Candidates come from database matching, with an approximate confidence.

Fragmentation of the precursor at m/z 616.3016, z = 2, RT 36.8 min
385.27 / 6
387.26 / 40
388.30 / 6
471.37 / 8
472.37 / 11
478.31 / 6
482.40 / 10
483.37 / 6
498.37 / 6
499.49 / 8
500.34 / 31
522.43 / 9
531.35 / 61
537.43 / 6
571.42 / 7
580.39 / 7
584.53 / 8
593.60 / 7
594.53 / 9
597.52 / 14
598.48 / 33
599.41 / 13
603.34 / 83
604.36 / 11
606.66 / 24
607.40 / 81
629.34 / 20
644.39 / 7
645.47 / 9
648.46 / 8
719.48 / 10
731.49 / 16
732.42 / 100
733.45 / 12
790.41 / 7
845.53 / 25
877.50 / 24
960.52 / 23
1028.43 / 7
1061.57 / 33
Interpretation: AVTDIEPMNGGK
Chance of being right: 99%
Mass error: -2.3 ppm | Bond coverage: 6 of 11 | From protein: DNA gyrase subunit A (gyrA, A0A1M6C5E6) | Location: 273-284 | Taxon: Butyrivibrio fibrisolvens | Stretches of unproven order: A1-V2, P7-G10, G11-K12
Fragment assignments: b4 = 387.26; b4 13C = 388.30; a5 = 472.37; b5-H2O = 482.40; b5 = 500.34; y10-H2O^2 = 522.43; y10^2 = 531.35; y6 = 603.34; y6 13C = 604.36; precursor-H2O^2 = 607.40; b6 = 629.34; y7 = 732.42; y7 13C = 733.45; y8 = 845.53; y9 = 960.52; b10 = 1028.43; y10 = 1061.57

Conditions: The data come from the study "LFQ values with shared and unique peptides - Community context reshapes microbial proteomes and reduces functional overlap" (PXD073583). Sample conditions: medium: YCFA medium. Digested with trypsin. Fragmentation technique: CID. Low-resolution MS/MS; allow 0.5 m/z on fragment masses.